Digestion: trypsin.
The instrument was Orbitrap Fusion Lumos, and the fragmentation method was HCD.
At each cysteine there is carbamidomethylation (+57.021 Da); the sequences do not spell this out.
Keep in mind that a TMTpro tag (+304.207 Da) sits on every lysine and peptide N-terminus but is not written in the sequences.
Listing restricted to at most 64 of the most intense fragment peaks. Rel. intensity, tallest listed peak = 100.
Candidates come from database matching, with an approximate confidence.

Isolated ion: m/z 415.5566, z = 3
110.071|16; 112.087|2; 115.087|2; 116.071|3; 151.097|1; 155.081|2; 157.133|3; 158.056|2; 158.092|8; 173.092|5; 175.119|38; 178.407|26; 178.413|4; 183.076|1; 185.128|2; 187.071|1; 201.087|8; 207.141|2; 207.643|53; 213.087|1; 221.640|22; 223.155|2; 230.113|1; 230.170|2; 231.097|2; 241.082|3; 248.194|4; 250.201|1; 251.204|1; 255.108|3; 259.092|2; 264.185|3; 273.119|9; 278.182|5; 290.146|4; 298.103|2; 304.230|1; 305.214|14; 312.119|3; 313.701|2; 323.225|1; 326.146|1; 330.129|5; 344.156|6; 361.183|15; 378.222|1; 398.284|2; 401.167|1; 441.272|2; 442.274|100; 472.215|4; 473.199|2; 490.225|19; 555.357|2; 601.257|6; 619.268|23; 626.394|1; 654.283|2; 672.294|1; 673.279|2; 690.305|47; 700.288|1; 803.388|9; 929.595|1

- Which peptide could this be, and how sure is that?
  HIAEEADR (prob. 99%)

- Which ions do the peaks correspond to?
  442.274 = b1; 690.305 = y6; 175.119 = y1; 619.268 = y5; 221.640 = b1++; 490.225 = y4; 110.071 = Imm-H; 361.183 = y3; 305.214 = whole tag; 803.388 = y7; 273.119 = y2-NH3; 158.092 = y1-NH3; 201.087 = int. AE; 601.257 = y5-H2O; 344.156 = y3-NH3; 330.129 = int. AEE; 173.092 = int. AE-CO; 278.182 = b2++; 290.146 = y2; 472.215 = y4-H2O; 157.133 = int. IA-CO; 312.119 = int. AEE-H2O; 241.082 = int. EE-H2O; 555.357 = b2; 473.199 = y4-NH3; 259.092 = int. EE; 313.701 = b3++; 185.128 = int. IA; 112.087 = Imm-R-NH3; 231.097 = int. EE-CO; 673.279 = y6-NH3; 672.294 = y6-H2O; 401.167 = int. AEEA; 187.071 = int. AD; 183.076 = int. AE-H2O; 378.222 = b4++; 626.394 = b3

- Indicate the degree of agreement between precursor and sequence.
  Expected m/z 415.5567; deviation -0.1 ppm.